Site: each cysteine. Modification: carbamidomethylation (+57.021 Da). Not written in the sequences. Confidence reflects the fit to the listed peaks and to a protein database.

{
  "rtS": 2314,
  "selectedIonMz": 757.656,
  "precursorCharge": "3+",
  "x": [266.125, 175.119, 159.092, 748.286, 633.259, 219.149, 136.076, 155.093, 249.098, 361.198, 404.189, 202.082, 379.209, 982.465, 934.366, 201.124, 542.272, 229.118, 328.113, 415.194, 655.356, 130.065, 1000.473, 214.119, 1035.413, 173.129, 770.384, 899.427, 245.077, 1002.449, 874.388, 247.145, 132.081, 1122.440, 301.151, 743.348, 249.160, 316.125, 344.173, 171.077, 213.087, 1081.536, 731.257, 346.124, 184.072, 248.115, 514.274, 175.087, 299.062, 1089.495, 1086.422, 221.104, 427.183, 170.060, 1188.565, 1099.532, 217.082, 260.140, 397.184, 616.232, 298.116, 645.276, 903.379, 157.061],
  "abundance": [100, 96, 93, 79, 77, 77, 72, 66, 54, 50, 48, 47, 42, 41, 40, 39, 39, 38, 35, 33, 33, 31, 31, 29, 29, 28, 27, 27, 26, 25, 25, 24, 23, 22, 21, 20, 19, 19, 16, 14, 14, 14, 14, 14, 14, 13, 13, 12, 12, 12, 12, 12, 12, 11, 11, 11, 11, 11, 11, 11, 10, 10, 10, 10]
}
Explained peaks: 159.092 imm(W) | 175.119 y1 | 219.149 a2 | 247.145 b2 | 404.189 y3 | 616.232 y5-NH3 | 633.259 y5 | 731.257 y6-NH3 | 743.348 b7 | 748.286 y6 | 874.388 b8 | 934.366 y7 | 1002.449 b9 | 1035.413 y8 | 1122.440 y9
Rank 1: VFTSHNGMQFSTWDNDNDR
Confidence in the match: very strong
Monoisotopic mass: 2269.9447 Da
Intensity explained: 35%
Cleavages seen: 11 of 18
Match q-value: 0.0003
Species: Equus caballus
Measured neutral mass: 2269.946 Da

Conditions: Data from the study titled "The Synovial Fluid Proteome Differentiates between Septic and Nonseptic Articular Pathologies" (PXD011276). Organism of origin: Equus caballus. Enzyme used for proteolysis: trypsin. Instrument for these spectra: Q Exactive.